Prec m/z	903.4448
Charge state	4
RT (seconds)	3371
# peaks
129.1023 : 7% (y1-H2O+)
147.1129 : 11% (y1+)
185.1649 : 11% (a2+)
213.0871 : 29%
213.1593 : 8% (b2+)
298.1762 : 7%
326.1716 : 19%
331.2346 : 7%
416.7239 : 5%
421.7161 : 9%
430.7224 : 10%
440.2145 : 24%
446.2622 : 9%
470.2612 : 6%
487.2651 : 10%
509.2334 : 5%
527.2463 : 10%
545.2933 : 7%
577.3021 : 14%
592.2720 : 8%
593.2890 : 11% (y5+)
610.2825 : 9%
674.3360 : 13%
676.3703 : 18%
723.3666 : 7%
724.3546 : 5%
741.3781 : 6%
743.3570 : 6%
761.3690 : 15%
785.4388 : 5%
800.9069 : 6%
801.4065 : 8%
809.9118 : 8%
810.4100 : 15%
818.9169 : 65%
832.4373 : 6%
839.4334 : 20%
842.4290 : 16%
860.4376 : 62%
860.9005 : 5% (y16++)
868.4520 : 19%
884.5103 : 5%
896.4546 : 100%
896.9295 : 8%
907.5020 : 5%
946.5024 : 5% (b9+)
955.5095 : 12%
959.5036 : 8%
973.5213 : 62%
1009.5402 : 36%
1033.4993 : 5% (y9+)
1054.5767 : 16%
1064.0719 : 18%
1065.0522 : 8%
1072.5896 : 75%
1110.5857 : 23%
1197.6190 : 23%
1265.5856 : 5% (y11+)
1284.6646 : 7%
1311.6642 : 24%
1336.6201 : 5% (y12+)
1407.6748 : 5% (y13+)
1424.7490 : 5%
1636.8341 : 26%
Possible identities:
- VIEGLYDGVTTSELDNLAAEIAATMTTTHPDYAK (0.90)
Modifications: none | Theoretical neutral mass: 3609.7396 Da | Precursor error: +2.9 ppm | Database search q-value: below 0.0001 | Source protein: Ribonucleoside-diphosphate reductase (Celly_1670, F0RAT8) | Position in protein: 42-75 | Taxon: Cellulophaga lytica | Order not fixed by the main ion series: V1-I2, E3-V9, T10-A18, A19-I21, T24-M25, T26-H29, P30-A33
Looks chimeric with: TSKDLESVIVPDINSTLGYVMDAIK (3+, m/z 903.47): 331.23 [y3+], 446.26 [y4+], 545.29 [b5+], 577.30 [y5+], 674.34 [b6+], 676.37 [y6+], 761.37 [b7+], 839.43 [y7+], 860.44 [b8+], 896.45 [y8+], 973.52 [b9+], 1009.54 [y9+], 1072.59 [b10+], 1110.59 [y10+], 1197.62 [y11+], 1284.66 [b12+], 1311.66 [y12+], 1424.75 [y13+], 1636.83 [y15+]

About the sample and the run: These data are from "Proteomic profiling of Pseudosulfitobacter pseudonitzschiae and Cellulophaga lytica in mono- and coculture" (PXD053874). Organisms in this study: Cellulophaga lytica and Pseudosulfitobacter pseudonitzschiae. Experimental condition: material: cells from agar colonies; medium: RMAR agar (1.2% agar). Digestion enzyme: trypsin. Measured on Orbitrap Exploris 480 (HCD).